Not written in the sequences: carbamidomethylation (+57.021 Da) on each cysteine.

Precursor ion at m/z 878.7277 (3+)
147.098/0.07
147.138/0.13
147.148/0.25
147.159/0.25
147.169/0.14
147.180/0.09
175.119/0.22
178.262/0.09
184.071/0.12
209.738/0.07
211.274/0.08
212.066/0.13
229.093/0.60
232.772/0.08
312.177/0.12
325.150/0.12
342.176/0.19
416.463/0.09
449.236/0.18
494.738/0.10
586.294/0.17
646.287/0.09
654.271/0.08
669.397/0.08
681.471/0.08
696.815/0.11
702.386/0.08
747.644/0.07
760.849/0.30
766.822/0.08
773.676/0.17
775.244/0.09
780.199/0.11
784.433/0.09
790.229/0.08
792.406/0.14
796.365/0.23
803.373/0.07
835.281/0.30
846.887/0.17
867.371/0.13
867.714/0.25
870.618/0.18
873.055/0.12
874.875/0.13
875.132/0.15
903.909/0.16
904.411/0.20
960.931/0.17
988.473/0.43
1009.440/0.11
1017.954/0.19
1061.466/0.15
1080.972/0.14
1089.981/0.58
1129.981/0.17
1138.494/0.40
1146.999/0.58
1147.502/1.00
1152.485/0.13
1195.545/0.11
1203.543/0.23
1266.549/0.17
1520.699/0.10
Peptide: NNLNGSNNNTAGATSTDHQHHHHR
Match confidence: secure, 99%
Precursor error: +1.4 ppm; Intensity explained: 62%; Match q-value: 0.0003; Source protein: Zinc-responsive transcriptional regulator ZAP1 (ZAP1, P47043); Residues whose order the peaks leave open: G12-A13, S15-D17, H18-H20
Assignments:
* 175.119 = y1
* 212.066 = b2-NH3
* 229.093 = b2
* 312.177 = y2
* 325.150 = b3-NH3
* 342.176 = b3
* 449.236 = y3
* 494.738 = y7²⁺
* 586.294 = y4
* 646.287 = y10²⁺
* 696.815 = y11²⁺
* 760.849 = y13²⁺
* 796.365 = y14²⁺
* 846.887 = y15²⁺
* 873.055 = precursor-NH3³⁺
* 903.909 = y16²⁺
* 904.411 = y16²⁺ 13C
* 960.931 = y17²⁺
* 988.473 = y7
* 1009.440 = y18-NH3²⁺
* 1017.954 = y18²⁺
* 1061.466 = y19²⁺
* 1080.972 = y20-H2O²⁺
* 1089.981 = y20²⁺
* 1138.494 = y21-NH3²⁺
* 1146.999 = y21²⁺
* 1147.502 = y21²⁺ 13C
* 1203.543 = y22²⁺

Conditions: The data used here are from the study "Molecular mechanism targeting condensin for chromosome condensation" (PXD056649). The sample was sourced from Saccharomyces cerevisiae. Experimental condition: material: recombinant full-length Sgo1 with condensin holo-complex; treatment: BS3 crosslinking; extract: gel band, GluC then trypsin digest. The enzyme used for digestion was trypsin. The mass spectrometer used for acquisition was Orbitrap Fusion Lumos.